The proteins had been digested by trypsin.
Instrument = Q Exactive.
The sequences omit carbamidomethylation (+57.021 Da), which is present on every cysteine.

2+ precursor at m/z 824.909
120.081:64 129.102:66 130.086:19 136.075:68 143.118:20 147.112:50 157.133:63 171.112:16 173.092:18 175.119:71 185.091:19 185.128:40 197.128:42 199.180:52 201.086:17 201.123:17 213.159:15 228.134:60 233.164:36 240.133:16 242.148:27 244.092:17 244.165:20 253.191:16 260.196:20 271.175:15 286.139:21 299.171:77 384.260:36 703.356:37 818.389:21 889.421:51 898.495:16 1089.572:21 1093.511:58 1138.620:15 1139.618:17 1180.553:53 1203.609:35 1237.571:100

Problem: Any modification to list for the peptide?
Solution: No modifications to list.

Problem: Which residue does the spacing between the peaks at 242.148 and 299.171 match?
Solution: Spacing 57.023 -> glycine (G), residue mass 57.021.

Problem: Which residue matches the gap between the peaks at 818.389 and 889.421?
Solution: Difference 71.032, in line with alanine (A) (residue mass 71.037).

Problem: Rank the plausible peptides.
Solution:
- ALGGLGSGFADNEAELK	99%

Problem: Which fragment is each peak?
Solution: 120.08: immonium F | 129.10: y1-H2O | 130.09: y1-NH3 | 143.12: int(LG-CO) | 147.11: y1 | 157.13: a2 | 171.11: int(LG) | 173.09: int(EA-CO) | 185.13: b2 | 201.09: int(EA) | 228.13: int(LGG) | 242.15: b3 | 244.09: int(NE) | 260.20: y2 | 271.18: a4 | 299.17: b4 | 703.36: y6 | 818.39: y7 | 889.42: y8 | 1093.51: y10 | 1180.55: y11 | 1237.57: y12

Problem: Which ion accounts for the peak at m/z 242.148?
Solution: Ion b3 is the peak at m/z 242.148: the first 3 residues (ALG), charge 1+.

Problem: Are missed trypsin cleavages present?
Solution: None were missed.

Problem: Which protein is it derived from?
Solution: ATP-grasp domain-containing protein (PANT1444_LOCUS1852, A0A7S0H792), residues 2 to 18 (shared; other genes: 1).